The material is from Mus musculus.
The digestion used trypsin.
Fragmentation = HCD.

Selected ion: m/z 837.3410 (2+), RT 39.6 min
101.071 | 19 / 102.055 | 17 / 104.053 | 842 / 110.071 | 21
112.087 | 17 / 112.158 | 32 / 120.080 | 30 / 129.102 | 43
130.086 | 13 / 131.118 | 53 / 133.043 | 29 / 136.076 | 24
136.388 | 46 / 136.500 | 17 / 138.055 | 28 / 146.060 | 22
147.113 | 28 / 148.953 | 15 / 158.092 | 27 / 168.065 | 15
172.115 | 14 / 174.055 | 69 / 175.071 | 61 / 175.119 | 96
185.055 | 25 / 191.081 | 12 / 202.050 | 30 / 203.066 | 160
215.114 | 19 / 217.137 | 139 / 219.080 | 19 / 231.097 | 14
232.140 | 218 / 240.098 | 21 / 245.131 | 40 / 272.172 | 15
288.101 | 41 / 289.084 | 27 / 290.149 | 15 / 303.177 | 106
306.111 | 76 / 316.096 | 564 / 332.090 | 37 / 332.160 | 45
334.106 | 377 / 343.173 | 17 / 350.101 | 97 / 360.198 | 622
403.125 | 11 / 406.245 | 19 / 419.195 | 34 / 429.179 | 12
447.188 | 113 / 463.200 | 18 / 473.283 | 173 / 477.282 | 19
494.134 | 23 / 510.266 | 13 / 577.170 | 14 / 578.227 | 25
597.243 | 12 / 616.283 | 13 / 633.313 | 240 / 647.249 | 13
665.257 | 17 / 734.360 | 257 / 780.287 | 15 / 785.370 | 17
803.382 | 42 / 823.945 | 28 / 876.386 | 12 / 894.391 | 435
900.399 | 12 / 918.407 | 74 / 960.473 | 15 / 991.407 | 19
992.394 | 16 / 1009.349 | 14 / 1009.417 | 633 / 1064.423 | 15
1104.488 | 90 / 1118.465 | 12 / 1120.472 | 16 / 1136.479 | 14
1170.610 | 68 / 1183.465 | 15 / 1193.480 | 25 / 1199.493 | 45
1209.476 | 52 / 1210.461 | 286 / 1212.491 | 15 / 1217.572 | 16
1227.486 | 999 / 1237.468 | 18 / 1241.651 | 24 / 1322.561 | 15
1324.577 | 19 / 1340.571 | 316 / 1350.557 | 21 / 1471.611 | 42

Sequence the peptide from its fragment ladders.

Precursor neutral mass is 1672.667 Da (m/z 837.3410, charge state 2+).

y series, read from the C-terminus, starting from water plus a proton (19.018):
y1 175.119: +156.101 = R
y2 232.140: +57.021 = G
y3 303.177: +71.037 = A
y4 360.198: +57.021 = G
y5 473.283: +113.085 = L/I
y6 633.313: +160.030 = C(+57.02)
y7 734.360: +101.047 = T
y8 894.391: +160.031 = C(+57.02)
y9 1009.417: +115.026 = D
y(n) 1227.486: +218.069 = tentatively A + M(+15.99), or M + S, order unknown
y(n) 1340.571: +113.085 = L/I
y(n) 1471.611: +131.040 = M
Interval from the last y ion to the full peptide (MH+): 202.06 = tentatively A + M, or D + S, order unknown

b series, reading in from the N-terminus, initial value a proton (1.007):
b2 203.066: +202.059 = tentatively A + M, or D + S, order unknown
b3 334.106: +131.040 = M
b4 447.188: +113.082 = L/I
b(n) 665.257: +218.069 = tentatively A + M(+15.99), or M + S, order unknown
b(n) 780.287: +115.030 = D

The steps fix (202.059 Da)ML(218.069 Da)DC(+57.02)TC(+57.02)LGAGR, where a mass stands for residues that they leave open. Any L could be I.

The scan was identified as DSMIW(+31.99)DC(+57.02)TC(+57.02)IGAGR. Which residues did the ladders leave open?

202.059 Da is DS, whose residues add up to 202.059.
218.069 Da is W(+31.99), whose residues add up to 218.069.
Peptide mass: 1672.664 Da (calculated).

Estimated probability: 0.90
Fragment assignments: 175.119 = y1; 232.140 = y2; 303.177 = y3; 360.198 = y4; 473.283 = y5; 633.313 = y6; 734.360 = y7; 894.391 = y8; 1009.417 = y9; 1227.486 = y10; 1340.571 = y11; 1471.611 = y12; 203.066 = b2; 334.106 = b3; 447.188 = b4; 665.257 = b5; 780.287 = b6; 158.092 = y1-NH3; 215.114 = y2-NH3; 343.173 = y4-NH3; 616.283 = y6-NH3; 876.386 = y8-H2O; 991.407 = y9-H2O; 992.394 = y9-NH3; 1209.476 = y10-H2O; 1210.461 = y10-NH3; 1322.561 = y11-H2O; 185.055 = b2-H2O; 316.096 = b3-H2O; 429.179 = b4-H2O; 647.249 = b5-H2O; 175.071 = a2; 306.111 = a3; 419.195 = a4; 217.137 = internal-MI-CO; 219.080 = internal-SM; 245.131 = internal-MI; 332.160 = internal-IW(+31.99); 463.200 = internal-MIW(+31.99); 494.134 = internal-W(+31.99)DC(+57.02); 578.227 = internal-MIW(+31.99)D; 104.053 = imm. M; 112.087 = imm. R-NH3; 133.043 = imm. C(cam)